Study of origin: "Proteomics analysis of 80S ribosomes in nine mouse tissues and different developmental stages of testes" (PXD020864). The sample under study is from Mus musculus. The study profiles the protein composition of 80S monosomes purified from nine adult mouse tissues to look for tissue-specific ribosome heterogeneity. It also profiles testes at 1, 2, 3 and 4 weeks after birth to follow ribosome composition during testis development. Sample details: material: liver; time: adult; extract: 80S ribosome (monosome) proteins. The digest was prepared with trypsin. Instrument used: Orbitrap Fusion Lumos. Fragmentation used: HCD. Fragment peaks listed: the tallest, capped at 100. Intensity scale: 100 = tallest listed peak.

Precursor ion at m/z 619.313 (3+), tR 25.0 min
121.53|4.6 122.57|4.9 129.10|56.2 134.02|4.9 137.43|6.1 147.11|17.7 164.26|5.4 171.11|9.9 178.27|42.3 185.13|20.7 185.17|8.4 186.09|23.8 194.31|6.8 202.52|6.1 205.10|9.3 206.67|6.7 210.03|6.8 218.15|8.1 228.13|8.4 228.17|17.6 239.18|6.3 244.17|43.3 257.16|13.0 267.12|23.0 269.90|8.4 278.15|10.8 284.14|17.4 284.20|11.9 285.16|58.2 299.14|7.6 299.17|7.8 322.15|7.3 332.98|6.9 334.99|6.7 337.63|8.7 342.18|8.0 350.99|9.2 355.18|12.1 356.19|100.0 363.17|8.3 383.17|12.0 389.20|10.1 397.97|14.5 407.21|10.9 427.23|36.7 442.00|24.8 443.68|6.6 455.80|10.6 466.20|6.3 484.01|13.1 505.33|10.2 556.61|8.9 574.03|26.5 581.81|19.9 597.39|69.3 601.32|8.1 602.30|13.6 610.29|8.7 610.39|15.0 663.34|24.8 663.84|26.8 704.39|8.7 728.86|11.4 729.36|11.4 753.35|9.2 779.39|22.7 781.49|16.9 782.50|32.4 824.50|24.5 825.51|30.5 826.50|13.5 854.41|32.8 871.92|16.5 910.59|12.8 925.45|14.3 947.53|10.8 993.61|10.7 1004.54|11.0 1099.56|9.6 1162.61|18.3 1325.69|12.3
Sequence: IGQTMYGTGSGVTKQEAK - good
PTMs: none; Molecular formula: C78H130N22O28S; Theoretical neutral mass: 1854.9146 Da; Intensity explained: 22%; Backbone bonds with an ion: 11 of 17; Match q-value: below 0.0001; Protein: Interferon-induced, double-stranded RNA-activated protein kinase (Eif2ak2, Q03963); Order taken from the database: G7-T8, S10-V12, T13-E16
Peak annotations: 147.11 y1, 218.15 y2, 704.39 y6, 947.53 y9, 1004.54 y10, 1162.61 y12, 581.81 y12(2+), 1325.69 y13, 663.34 y13(2+), 728.86 y14(2+), 779.39 y15(2+), 871.92 y17(2+), 171.11 b2, 299.17 b3, 129.10 y1-H2O, 663.84 y13(2+) iso1, 729.36 y14(2+) iso1